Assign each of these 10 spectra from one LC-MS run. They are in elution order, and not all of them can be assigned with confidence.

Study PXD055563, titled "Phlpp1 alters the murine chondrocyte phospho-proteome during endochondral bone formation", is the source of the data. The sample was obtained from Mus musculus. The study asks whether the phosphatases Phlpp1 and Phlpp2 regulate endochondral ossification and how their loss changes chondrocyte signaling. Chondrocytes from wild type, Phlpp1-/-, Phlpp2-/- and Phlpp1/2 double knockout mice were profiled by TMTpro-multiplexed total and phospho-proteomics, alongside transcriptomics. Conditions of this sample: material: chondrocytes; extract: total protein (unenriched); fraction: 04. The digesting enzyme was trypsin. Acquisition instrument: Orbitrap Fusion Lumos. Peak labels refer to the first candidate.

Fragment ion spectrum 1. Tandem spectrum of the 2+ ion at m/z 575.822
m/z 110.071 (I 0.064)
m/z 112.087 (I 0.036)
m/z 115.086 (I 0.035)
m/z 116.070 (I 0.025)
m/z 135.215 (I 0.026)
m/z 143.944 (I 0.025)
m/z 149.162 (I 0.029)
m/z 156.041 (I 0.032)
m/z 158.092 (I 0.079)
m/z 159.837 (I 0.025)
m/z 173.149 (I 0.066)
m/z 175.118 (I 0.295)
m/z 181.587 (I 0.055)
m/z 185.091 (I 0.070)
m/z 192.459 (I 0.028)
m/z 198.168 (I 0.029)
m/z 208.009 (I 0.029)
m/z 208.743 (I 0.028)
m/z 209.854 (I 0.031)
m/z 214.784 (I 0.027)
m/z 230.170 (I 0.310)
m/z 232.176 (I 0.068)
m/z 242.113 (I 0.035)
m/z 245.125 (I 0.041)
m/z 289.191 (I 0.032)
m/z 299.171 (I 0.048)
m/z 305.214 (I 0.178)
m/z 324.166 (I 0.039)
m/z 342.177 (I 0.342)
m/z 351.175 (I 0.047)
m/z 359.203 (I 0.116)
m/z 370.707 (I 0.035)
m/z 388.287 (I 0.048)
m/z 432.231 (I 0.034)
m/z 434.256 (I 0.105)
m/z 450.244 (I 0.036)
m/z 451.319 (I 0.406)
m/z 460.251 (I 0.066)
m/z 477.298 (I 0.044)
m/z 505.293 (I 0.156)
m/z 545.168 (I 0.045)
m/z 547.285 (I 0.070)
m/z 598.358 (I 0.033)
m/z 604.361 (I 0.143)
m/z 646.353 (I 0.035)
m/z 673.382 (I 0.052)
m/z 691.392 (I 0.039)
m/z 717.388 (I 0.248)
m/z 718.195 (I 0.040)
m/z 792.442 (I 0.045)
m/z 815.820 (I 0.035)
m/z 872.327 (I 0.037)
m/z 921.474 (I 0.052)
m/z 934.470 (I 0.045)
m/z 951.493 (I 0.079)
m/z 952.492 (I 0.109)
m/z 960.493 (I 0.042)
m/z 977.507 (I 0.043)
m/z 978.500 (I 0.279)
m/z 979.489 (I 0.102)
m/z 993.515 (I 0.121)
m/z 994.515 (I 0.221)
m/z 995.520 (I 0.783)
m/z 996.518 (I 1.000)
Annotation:
- y1 +R, 175.118
- y3 +P(+15.99)A, 359.203
- y4 +T, 460.251
- y5 +S, 547.285
- y6 +V, 646.353
- y7 +A, 717.388
- b1 +(+304.21)-E, 434.256
- b2 +A, 505.293
- b3 +V, 604.361
- b4 +S, 691.392
- b5 +T, 792.442
- y1-NH3, 158.092
- y3-NH3, 342.177
- b4-H2O, 673.382
- a2, 477.298
- imm R-NH3, 112.087
- whole tag, 305.214
Ranked matches:
* (+304.21)-EAVSTP(+15.99)AR [leaning, 65%]

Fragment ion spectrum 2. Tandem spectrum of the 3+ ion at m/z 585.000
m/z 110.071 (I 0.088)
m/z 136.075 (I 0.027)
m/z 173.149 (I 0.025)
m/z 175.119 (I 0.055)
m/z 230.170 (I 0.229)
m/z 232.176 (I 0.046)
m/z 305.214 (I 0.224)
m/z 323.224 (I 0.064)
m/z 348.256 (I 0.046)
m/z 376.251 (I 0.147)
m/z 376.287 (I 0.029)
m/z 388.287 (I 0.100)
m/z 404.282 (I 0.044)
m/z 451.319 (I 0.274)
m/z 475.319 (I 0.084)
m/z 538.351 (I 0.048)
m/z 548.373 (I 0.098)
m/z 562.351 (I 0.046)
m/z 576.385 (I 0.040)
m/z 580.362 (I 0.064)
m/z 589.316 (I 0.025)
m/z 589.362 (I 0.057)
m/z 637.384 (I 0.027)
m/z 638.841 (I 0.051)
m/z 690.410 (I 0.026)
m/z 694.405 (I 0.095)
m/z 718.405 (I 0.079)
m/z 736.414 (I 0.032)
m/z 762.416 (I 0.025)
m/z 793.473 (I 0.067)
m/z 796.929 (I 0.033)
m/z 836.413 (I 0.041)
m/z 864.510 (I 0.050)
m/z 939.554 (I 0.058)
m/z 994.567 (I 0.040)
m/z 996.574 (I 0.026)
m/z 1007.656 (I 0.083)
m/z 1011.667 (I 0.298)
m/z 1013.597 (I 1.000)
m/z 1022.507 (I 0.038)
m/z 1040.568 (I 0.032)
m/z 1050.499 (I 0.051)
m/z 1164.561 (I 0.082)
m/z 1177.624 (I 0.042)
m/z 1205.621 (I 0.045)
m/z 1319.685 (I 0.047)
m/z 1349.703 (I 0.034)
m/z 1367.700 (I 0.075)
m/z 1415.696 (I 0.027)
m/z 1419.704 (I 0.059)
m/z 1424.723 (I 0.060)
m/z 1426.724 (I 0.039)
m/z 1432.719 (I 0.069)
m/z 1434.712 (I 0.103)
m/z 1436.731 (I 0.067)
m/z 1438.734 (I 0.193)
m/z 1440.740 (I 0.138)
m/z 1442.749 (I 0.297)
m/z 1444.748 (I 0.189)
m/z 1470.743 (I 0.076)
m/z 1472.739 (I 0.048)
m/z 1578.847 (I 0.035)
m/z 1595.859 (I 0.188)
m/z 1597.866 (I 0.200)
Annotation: no ion series assigned
Ranked matches: unidentified

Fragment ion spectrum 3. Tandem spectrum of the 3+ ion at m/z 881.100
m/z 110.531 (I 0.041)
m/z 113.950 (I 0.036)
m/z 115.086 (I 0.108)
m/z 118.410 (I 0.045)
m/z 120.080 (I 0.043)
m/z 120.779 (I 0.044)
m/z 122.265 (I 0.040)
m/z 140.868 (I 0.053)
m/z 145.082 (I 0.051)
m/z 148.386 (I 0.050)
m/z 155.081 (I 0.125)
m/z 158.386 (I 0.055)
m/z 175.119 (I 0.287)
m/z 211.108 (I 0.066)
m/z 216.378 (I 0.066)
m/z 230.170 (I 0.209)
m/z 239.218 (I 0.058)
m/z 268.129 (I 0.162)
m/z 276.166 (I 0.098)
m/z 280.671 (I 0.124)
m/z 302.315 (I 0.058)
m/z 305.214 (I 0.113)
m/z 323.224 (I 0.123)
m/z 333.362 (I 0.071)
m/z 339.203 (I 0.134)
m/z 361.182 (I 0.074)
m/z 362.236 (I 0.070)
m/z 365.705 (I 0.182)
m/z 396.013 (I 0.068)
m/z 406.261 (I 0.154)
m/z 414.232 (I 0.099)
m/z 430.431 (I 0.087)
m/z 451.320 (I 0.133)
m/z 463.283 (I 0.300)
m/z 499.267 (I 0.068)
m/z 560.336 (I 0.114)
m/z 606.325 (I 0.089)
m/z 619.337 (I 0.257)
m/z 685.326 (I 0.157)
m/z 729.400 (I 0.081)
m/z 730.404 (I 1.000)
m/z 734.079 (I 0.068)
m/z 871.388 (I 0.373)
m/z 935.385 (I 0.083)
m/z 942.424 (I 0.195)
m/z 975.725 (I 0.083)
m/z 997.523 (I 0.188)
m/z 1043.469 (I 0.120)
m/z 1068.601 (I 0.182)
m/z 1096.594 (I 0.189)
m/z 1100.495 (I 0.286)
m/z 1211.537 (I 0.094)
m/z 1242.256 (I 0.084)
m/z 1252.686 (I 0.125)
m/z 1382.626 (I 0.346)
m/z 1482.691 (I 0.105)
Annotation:
- y1 +R, 175.119
- y3 +GE, 361.182
- y9, 935.385
- b1 +(+304.21)-T, 406.261
- b2 +G, 463.283
- b3 +P, 560.336
- b5 +P(+15.99)G, 730.404
- b8 +PP(+15.99)G, 997.523
- b9 +V, 1096.594
- b11 +VG, 1252.686
- y7-CH4SO, 685.326
- y9-CH4SO, 871.388
- y10-CH4SO, 942.424
- y11-CH4SO, 1043.469
- y12-CH4SO, 1100.495
- y15-CH4SO, 1382.626
- a9, 1068.601
- int(GPP(+15.99)), 268.129
- whole tag, 305.214
Ranked matches:
* (+304.21)-TGPP(+15.99)GPP(+15.99)GVVGPQGTAGESGPM(+15.99)GER [doubtful, 30%]
* (+304.21)-TGPP(+15.99)GPP(+15.99)GVVGPQGTAGESGP(+15.99)MGER [doubtful, 5%]
The fragments leave the site open.

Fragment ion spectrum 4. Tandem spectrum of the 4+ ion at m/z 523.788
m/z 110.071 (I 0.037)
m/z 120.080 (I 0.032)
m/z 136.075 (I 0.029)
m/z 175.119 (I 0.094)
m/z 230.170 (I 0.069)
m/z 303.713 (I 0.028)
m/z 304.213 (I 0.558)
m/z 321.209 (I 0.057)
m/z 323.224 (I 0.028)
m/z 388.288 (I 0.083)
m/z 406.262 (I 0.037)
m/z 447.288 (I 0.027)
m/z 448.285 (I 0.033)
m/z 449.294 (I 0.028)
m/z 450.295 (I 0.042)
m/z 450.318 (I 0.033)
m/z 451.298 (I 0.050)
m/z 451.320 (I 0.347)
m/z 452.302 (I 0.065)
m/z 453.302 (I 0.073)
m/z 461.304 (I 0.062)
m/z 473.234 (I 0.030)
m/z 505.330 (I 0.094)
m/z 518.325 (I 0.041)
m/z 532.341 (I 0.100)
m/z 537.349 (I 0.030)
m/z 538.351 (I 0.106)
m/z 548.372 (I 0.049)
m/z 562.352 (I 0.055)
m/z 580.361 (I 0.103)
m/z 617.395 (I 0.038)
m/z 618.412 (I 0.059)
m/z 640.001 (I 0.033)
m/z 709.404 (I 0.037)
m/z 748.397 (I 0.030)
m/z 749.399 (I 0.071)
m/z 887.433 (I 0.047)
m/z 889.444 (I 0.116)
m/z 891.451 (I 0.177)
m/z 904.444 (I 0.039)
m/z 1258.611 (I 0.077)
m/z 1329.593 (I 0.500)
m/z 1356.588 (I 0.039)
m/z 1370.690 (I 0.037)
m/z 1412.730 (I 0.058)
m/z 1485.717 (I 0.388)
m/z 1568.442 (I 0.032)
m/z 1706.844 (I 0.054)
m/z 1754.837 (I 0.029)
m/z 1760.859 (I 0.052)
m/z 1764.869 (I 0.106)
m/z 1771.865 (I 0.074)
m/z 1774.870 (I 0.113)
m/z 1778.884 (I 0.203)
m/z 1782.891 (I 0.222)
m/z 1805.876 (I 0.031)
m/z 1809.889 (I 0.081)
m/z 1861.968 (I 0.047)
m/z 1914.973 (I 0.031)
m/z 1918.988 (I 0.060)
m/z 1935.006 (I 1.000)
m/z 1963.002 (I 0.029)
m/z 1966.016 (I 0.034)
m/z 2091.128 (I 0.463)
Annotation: no ion series assigned
Ranked matches: no confident match

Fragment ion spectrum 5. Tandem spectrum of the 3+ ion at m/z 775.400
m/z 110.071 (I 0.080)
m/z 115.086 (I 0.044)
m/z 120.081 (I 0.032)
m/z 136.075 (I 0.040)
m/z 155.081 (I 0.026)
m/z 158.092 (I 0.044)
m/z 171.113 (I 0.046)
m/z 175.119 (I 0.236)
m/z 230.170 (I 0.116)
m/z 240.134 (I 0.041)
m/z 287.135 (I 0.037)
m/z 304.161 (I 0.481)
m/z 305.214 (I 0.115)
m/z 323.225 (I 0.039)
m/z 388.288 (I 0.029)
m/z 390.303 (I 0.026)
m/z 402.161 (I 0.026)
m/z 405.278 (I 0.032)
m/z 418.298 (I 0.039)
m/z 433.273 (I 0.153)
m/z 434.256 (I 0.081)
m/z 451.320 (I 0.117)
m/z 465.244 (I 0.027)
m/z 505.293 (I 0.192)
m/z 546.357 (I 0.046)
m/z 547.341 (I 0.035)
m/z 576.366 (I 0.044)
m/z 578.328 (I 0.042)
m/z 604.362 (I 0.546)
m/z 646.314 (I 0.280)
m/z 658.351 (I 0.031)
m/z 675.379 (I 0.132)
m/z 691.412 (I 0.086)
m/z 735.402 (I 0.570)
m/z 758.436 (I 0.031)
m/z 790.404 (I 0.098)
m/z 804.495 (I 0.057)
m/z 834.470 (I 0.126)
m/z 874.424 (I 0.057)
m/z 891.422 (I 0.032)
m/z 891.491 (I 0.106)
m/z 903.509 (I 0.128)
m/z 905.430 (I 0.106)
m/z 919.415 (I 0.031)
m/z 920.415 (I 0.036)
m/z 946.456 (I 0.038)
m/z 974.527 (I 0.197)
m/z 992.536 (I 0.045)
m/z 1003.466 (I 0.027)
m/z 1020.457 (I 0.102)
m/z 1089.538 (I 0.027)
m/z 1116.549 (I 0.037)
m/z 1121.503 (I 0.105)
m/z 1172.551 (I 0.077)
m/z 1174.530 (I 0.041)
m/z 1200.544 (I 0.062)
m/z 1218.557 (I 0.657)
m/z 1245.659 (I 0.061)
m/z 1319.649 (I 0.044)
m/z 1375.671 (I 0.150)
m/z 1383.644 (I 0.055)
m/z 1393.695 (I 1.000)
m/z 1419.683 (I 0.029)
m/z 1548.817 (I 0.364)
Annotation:
- y1 +R, 175.119
- y6, 675.379
- y7 +D, 790.404
- y8 +D, 905.430
- y9 +D, 1020.457
- y10 +T, 1121.503
- y11 +P, 1218.557
- b1 +(+304.21)-E, 434.256
- b2 +A, 505.293
- b3 +V, 604.362
- b4 +M, 735.402
- b5 +V, 834.470
- b6 +G, 891.491
- b7 +T, 992.536
- y1-NH3, 158.092
- y6-NH3, 658.351
- y11-H2O, 1200.544
- b7-H2O, 974.527
- a3, 576.366
- int(AV), 171.113
- whole tag, 305.214
Ranked matches:
* (+304.21)-EAVMVGTIPTDDDQATTVR via the M+1 peak [confident, 99%]
Modifications: a TMTpro tag on the N-terminus | Backbone bonds with an ion: 14 of 18 | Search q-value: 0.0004 | Taxon: Mus musculus

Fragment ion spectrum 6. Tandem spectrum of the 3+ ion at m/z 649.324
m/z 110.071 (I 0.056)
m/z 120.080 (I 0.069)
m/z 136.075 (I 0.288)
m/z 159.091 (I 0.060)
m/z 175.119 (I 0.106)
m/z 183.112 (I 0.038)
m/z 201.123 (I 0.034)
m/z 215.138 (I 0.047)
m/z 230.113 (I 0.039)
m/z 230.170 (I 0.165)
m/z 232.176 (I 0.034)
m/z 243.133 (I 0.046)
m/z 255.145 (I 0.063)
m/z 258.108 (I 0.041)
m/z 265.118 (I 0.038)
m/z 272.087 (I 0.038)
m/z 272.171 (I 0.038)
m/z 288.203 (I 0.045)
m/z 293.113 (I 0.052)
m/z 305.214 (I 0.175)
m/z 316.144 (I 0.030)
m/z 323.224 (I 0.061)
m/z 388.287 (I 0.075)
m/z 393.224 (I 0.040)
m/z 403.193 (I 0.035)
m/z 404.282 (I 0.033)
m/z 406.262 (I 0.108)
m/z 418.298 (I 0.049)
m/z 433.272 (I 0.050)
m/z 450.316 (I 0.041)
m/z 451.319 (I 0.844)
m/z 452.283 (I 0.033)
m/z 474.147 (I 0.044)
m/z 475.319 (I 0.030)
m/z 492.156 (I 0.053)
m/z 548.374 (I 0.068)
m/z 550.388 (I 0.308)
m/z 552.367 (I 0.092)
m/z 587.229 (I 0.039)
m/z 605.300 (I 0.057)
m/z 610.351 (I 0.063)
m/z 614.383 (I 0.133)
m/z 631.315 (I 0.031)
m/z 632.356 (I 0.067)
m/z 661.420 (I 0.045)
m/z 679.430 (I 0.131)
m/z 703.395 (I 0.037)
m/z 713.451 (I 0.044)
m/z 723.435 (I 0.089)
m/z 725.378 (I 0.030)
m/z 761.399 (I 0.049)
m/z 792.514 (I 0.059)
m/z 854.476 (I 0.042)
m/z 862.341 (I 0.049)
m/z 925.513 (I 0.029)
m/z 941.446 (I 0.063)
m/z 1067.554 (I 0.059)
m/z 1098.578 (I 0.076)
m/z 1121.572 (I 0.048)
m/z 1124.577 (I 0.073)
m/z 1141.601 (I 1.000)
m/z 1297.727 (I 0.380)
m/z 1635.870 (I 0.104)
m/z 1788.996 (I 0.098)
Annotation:
- y1 +K(+304.21), 451.319
- y2 +V, 550.388
- y3 +E, 679.430
- y4 +L, 792.514
- b5, 492.156
- b8 +LQE, 862.341
- y3-H2O, 661.420
- b3-H2O, 272.087
- b5-H2O, 474.147
- b6-H2O, 587.229
- imm Y, 136.075
- whole tag, 305.214
Ranked matches:
* SSDSDLQEYELEVK(+304.21) [fairly confident, 90%]
Modifications: a TMTpro tag on K14 | Backbone bonds with an ion: 6 of 13 | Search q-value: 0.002 | Taxon: Mus musculus

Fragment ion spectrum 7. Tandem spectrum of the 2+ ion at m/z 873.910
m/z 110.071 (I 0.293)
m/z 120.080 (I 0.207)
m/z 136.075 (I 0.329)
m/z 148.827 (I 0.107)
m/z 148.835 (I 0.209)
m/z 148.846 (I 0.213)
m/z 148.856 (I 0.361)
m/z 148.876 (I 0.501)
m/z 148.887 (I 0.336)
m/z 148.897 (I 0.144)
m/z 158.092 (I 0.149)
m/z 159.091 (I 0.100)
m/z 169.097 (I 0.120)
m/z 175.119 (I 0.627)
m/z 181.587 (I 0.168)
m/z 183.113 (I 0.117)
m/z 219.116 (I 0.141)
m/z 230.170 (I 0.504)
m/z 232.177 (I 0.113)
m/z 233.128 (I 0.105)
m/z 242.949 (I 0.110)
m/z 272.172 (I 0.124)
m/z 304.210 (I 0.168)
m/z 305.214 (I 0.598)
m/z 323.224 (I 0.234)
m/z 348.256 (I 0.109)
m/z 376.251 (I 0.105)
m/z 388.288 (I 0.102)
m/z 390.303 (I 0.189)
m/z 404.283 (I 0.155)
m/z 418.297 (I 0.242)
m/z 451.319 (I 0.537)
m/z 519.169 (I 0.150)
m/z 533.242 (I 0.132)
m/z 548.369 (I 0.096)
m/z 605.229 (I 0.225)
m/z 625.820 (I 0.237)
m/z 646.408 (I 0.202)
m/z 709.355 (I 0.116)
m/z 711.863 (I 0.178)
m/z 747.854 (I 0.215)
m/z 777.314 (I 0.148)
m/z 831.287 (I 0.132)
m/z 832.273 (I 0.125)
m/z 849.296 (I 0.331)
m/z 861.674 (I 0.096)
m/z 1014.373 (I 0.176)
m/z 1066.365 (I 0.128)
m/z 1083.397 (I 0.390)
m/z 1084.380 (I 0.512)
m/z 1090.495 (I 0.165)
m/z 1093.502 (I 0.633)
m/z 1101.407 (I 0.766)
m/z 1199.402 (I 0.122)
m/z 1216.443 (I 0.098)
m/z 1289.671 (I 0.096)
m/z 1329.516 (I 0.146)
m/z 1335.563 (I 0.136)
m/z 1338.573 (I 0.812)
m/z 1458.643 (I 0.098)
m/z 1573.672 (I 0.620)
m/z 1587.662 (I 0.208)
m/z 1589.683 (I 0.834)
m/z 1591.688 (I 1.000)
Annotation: no ion series assigned
Ranked matches: no confident match

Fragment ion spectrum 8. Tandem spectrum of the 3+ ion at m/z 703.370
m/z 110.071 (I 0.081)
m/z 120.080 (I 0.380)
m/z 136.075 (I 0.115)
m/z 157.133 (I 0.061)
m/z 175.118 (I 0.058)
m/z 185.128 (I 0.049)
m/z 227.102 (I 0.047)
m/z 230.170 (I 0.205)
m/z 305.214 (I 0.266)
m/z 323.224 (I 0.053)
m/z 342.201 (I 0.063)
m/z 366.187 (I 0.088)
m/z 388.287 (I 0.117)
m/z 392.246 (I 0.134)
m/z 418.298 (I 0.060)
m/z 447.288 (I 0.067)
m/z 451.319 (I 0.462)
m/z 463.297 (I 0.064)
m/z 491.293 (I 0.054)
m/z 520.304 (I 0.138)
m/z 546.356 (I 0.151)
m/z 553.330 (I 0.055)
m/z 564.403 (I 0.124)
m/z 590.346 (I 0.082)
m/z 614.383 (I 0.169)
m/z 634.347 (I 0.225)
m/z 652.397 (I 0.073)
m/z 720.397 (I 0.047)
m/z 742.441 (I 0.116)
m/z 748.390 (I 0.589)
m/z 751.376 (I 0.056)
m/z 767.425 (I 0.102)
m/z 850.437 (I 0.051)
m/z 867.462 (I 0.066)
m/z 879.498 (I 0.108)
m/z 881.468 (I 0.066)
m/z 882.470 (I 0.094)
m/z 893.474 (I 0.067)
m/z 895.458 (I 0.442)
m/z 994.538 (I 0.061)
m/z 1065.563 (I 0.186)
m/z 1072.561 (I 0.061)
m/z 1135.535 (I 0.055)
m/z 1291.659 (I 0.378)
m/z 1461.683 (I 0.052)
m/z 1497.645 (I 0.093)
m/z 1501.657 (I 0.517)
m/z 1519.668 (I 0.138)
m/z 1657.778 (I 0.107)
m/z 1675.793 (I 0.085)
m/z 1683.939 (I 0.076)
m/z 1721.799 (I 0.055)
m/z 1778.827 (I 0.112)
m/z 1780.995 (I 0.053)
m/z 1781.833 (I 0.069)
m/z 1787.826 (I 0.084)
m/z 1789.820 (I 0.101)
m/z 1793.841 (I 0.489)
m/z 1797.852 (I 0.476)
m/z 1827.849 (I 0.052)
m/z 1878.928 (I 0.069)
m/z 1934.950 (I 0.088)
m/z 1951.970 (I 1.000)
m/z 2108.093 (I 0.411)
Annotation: no ion series assigned
Ranked matches: no reliable match

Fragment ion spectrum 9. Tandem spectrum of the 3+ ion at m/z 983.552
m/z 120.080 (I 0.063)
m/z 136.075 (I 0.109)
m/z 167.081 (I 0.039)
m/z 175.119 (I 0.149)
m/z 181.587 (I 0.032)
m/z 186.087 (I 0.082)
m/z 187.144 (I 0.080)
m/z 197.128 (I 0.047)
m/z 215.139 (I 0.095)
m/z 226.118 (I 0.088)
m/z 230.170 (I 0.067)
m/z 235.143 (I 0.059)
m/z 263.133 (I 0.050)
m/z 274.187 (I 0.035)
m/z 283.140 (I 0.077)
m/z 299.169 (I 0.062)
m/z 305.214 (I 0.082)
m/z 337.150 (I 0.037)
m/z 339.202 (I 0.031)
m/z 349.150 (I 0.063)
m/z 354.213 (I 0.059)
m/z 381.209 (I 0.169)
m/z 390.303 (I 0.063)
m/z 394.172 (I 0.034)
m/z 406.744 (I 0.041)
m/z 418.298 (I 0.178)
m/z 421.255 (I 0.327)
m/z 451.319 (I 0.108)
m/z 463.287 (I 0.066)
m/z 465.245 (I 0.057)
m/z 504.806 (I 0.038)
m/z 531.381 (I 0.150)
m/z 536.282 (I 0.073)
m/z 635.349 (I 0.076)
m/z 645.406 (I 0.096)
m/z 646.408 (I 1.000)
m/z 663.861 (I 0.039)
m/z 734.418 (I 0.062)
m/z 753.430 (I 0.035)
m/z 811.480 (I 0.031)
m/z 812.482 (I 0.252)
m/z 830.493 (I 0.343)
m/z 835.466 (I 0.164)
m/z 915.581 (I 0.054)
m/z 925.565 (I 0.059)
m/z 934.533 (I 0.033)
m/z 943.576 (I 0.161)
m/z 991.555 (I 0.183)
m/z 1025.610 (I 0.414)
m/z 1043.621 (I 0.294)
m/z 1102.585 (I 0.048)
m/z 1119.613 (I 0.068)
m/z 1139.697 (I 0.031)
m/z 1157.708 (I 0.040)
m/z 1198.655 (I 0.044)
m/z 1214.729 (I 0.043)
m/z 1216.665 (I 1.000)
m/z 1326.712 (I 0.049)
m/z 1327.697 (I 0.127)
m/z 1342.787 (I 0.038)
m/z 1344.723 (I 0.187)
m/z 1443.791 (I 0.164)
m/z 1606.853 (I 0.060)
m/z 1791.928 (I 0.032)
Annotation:
- y1 +R, 175.119
- y2 +V, 274.187
- y3 +F, 421.255
- y4 +D, 536.282
- y5 +V, 635.349
- y6 +V, 734.418
- y7 +T, 835.466
- y8 +V, 934.533
- y9 +G, 991.555
- y10 +Q, 1119.613
- y11 +P, 1216.665
- y12 +Q, 1344.723
- y13 +V, 1443.791
- y14 +Y, 1606.853
- y16 +GQ, 1791.928
- b1 +(+304.21)-L, 418.298
- b2 +L, 531.381
- b3 +D, 646.408
- b5 +PS, 830.493
- b6 +I, 943.576
- b8 +TL, 1157.708
- b9 +G, 1214.729
- b10 +Q, 1342.787
- y10-NH3, 1102.585
- y11-H2O, 1198.655
- y12-H2O, 1326.712
- y12-NH3, 1327.697
- y12-H2O 2+, 663.861
- b5-H2O, 812.482
- b6-H2O, 925.565
- b8-H2O, 1139.697
- a1, 390.303
- a6, 915.581
- int(GQ), 186.087
- int(IT-CO), 187.144
- int(IT-H2O), 197.128
- int(IT), 215.139
- int(QP), 226.118
- int(PQG), 283.140
- int(LGQ), 299.169
- int(GQY), 349.150
- imm F, 120.080
- imm Y, 136.075
- whole tag, 305.214
Ranked matches:
* (+304.21)-LLDPSITLGQYVQPQGVTVVDFVR [confident, 99%]
Modifications: a TMTpro tag on the N-terminus | Backbone bonds with an ion: 21 of 23 | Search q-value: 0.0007 | Taxon: Mus musculus

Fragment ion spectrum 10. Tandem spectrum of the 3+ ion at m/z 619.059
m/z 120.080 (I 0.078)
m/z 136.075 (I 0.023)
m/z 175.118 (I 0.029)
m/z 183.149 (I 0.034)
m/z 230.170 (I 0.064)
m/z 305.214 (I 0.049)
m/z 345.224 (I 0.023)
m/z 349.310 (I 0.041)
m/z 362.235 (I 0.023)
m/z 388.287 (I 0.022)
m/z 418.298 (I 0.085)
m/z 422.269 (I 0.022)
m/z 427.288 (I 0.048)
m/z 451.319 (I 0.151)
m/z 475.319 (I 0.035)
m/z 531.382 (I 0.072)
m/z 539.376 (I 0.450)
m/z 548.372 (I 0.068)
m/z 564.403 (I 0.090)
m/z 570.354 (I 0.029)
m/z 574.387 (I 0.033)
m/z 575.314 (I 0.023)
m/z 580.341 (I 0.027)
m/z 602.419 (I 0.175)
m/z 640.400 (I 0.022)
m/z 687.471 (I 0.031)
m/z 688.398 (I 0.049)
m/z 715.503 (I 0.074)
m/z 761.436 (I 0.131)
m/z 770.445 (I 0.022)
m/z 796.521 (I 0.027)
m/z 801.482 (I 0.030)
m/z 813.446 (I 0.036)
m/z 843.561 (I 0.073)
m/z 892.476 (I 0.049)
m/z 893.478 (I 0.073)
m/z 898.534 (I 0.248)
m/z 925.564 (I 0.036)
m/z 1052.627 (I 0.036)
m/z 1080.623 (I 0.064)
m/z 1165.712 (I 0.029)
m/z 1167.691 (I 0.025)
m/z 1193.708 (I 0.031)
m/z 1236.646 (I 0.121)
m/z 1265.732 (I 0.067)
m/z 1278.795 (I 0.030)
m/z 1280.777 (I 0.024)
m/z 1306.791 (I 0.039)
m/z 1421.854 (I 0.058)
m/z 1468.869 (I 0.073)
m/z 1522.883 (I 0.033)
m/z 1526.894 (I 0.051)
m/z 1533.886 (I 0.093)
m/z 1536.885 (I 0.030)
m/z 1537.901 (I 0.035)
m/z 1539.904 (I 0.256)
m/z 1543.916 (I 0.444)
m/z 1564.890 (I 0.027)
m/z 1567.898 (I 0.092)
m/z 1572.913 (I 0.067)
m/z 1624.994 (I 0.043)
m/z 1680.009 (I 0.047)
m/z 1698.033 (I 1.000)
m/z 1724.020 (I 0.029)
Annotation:
- y1 +R, 175.118
- y3 +GI, 345.224
- y5 +TE, 575.314
- y6 +L, 688.398
- y7 +L, 801.482
- y8 +P, 898.534
- b1 +(+304.21)-L, 418.298
- b2 +I, 531.382
- b3 +A, 602.419
- b4 +L, 715.503
- b5 +Q, 843.561
- whole tag, 305.214
Ranked matches:
* (+304.21)-LIALQIPLLTEGIR via the M+1 peak [leaning, 80%]
* (+304.21)-LIALQ(+0.98)IPLLTEGIR [doubtful, 10%]
The extra dalton could be deamidation or an isotope peak.
Taxon: Mus musculus